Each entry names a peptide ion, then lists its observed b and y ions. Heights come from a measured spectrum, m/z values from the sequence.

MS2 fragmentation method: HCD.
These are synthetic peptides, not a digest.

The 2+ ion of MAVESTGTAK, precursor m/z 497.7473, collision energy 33
147.1128 120 y1
203.0849 889 b2
218.1499 120 y2
302.1533 150 b3
319.1976 110 y3
376.2191 190 y4
396.7085 30 y8^2
431.1959 10 b4
477.2667 190 y5
564.2988 759 y6
693.3414 999 y7
792.4098 919 y8
863.4469 599 y9

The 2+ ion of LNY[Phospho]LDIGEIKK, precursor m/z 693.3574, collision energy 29
147.1128 250 y1
228.1343 400 b2
275.2078 280 y2
388.2918 250 y3
471.1639 819 b3
517.3344 60 y4
574.3559 709 y5
579.7939 320 y9^2
584.2480 220 b4
636.8154 999 y10^2
687.4399 719 y6
699.2750 559 b5
802.4669 849 y7
812.3590 150 b6
915.5510 669 y8
998.4230 180 b8
1111.5071 80 b9
1158.5806 739 y9
1239.6021 20 b10
1272.6235 250 y10

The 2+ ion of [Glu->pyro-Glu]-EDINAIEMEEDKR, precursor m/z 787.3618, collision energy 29
175.1190 90 y1
303.2139 290 y2
340.1503 100 b3
418.2408 40 y3
454.1932 370 b4
468.7082 20 y7^2
525.2303 999 b5
547.2834 80 y4
560.7688 80 y9^2
617.7902 110 y10^2
638.3144 100 b6
674.3323 40 y11^2
676.3260 120 y5
767.3570 40 b7
807.3665 310 y6
936.4091 739 y7
1049.4932 360 y8
1120.5303 130 y9
1234.5732 40 y10

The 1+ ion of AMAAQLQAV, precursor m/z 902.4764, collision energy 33
118.0863 70 y1
203.0849 509 b2
274.1220 999 b3
345.1591 519 b4
473.2177 350 b5
586.3018 290 b6
629.3617 30 y6
714.3604 70 b7
785.3975 30 b8

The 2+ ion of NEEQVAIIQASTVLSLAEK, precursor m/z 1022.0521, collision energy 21
147.1128 30 y1
244.0928 150 b2
276.1554 110 y2
347.1925 539 y3
373.1354 120 b3
460.2766 120 y4
501.1940 290 b4
547.3086 210 y5
600.2624 549 b5
660.3926 330 y6
671.2995 470 b6
759.4611 90 y7
784.3835 639 b7
835.9880 30 y16^2
860.5088 140 y8
897.4677 410 b8
900.5093 50 y17^2
947.5408 340 y9
1018.5779 400 y10
1025.5262 110 b9
1096.5634 200 b10
1146.6365 799 y11
1183.5953 60 b11
1259.7206 999 y12
1372.8046 480 y13
1383.7114 50 b13
1443.8417 639 y14
1496.7955 60 b14
1542.9102 190 y15
1583.8275 50 b15
1670.9688 70 y16
1696.9116 50 b16
1767.9487 30 b17

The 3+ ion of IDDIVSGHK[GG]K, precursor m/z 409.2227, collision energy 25
147.1128 30 y1
229.1183 220 b2
263.6584 10 y3^2
292.1692 10 y4^2
335.6852 80 y5^2
344.1452 270 b3
385.2194 170 y6^2
389.2507 60 y2
441.7614 130 y7^2
457.2293 10 b4
499.2749 340 y8^2
526.3096 40 y3
556.2977 30 b5
556.7884 999 y9^2
583.3311 120 y4
670.3631 529 y5
769.4315 330 y6
882.5156 20 y7

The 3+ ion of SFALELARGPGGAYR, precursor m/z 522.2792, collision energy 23
235.1077 190 b2
306.1448 160 b3
310.6612 10 y6^2
417.2225 20 y8^2
419.2289 20 b4
452.7410 80 y9^2
509.2831 180 y10^2
548.2715 10 b5
573.8044 390 y11^2
630.3464 390 y12^2
665.8649 999 y13^2
677.3365 20 y7
739.3992 20 y14^2

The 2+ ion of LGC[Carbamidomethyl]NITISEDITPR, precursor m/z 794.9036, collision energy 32
171.1128 40 b2
175.1190 30 y1
272.1717 150 y2
331.1435 140 b3
373.2194 120 y3
445.1864 190 b4
486.3035 210 y4
558.2704 110 b5
601.3304 100 y5
659.3181 40 b6
730.3730 100 y6
738.3616 20 y13^2
772.4022 20 b7
817.4050 609 y7
930.4891 340 y8
1031.5367 999 y9
1144.6208 150 y10
1258.6637 140 y11
1475.7158 20 y13

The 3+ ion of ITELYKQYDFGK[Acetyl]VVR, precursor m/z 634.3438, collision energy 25
175.1190 70 y1
215.1390 220 b2
274.1874 20 y2
344.1816 70 b3
373.2558 60 y3
374.2292 70 y6^2
438.7449 10 b7^2
543.3613 30 y4
577.7900 70 b9^2
600.3828 190 y5
641.3511 140 y10^2
722.8828 300 y11^2
747.4512 190 y6
779.4248 330 y12^2
843.9461 999 y13^2
862.4781 100 y7
876.4825 20 b7
894.4700 709 y14^2
1025.5415 90 y8
1153.6000 80 y9
1154.5729 80 b9

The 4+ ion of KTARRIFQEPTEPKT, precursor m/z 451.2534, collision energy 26
120.0655 120 y1
153.1009 20 b4^3
173.1103 50 y3^2
248.1605 90 y2
334.5383 30 b8^3
336.6818 220 y6^2
345.2133 599 y3
377.5525 360 b9^3
409.9034 140 b10^3
443.5860 90 b11^3
474.2558 110 y4
486.6002 60 b12^3
501.3038 120 b8^2
558.6371 40 y14^3
561.6494 60 b14^3
565.8251 999 b9^2
575.3035 150 y5
614.3515 60 b10^2
664.8753 270 b11^2
672.3563 210 y6
673.3591 60 y11^2
729.3966 210 b12^2

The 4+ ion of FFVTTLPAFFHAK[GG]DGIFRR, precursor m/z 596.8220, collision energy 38
175.1190 160 y1
295.1441 310 b2
324.7007 70 y5^2
382.2141 30 y6^2
394.2125 40 b3
503.2687 60 y11^3
526.9478 20 y12^3
538.8016 50 y8^2
559.2987 220 y13^3
596.3079 180 b5
607.3311 120 y9^2
648.3940 250 y5
680.8653 130 y10^2
685.3560 30 b17^3
737.3897 20 b18^3
754.3995 180 y11^2
763.4210 60 y6
789.9180 260 y12^2
838.4444 999 y13^2
894.9865 130 y14^2
945.5103 90 y15^2
996.0341 90 y16^2
1076.5959 30 y8

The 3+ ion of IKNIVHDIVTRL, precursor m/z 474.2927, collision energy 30
132.1019 370 y1
242.1863 90 b2
288.2030 30 y2
353.2239 70 b6^2
356.2292 70 b3
389.2507 100 y3
410.7374 140 b7^2
427.2481 430 y7^2
467.2794 20 b8^2
469.3133 30 b4
476.7823 310 y8^2
488.3191 320 y4
533.3244 90 y9^2
568.3817 30 b5
590.3458 999 y10^2
601.4032 290 y5
645.3881 20 b11^2
654.3933 859 y11^2
716.4301 430 y6
820.4676 30 b7
853.4890 310 y7
952.5574 180 y8
1065.6415 30 y9
1179.6844 20 y10